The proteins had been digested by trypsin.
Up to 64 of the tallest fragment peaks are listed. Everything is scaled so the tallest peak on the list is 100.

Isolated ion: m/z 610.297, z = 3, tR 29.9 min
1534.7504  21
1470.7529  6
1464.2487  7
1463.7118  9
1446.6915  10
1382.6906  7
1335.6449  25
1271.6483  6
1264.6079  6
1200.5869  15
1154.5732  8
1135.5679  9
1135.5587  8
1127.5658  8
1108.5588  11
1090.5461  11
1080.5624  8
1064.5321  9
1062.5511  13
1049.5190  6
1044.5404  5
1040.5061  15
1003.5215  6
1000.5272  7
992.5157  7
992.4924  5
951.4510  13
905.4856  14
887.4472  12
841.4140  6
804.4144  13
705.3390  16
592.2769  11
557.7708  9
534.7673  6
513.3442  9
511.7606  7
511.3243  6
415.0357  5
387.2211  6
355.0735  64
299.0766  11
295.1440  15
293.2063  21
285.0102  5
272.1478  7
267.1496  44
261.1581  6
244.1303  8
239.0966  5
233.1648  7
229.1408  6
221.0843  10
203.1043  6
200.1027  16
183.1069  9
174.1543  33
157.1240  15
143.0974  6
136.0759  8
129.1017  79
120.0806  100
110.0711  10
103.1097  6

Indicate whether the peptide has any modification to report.
Yes, this peptide carries oxidation on M9.

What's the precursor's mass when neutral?
Mass (neutral) 1827.869 Da, computed as (m/z − 1.00728) × 3.

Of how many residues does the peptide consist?
It contains 16 residues.

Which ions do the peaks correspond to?
203.10 = y3^2 +EEK, 705.34 = y6 +GKD, 804.41 = y7 +V, 951.45 = y8 +M[+15.9949], 1064.53 = y9 +L, 1135.57 = y10 +A, 1264.61 = y11 +E, 1335.64 = y12 +A, 1463.71 = y13 +Q, 1534.75 = y14 +A, 841.41 = y15^2 +F, 295.14 = b2 +FF, 129.10 = y1-H2O, 887.45 = y8-CH4SO, 1271.65 = y12-CH4SO, 1446.69 = y13-NH3, 1470.75 = y14-CH4SO, 267.15 = a2, 120.08 = imm. F

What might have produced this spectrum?
FFAQAEALM[+15.9949]VGKDEEK
Probability: 99%

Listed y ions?
y3, y6, y7, y8, y9, y10, y11, y12, y13, y14 and y15.

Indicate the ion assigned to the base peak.
mz=120.0806; ion=imm. F; description=the immonium ion of phenylalanine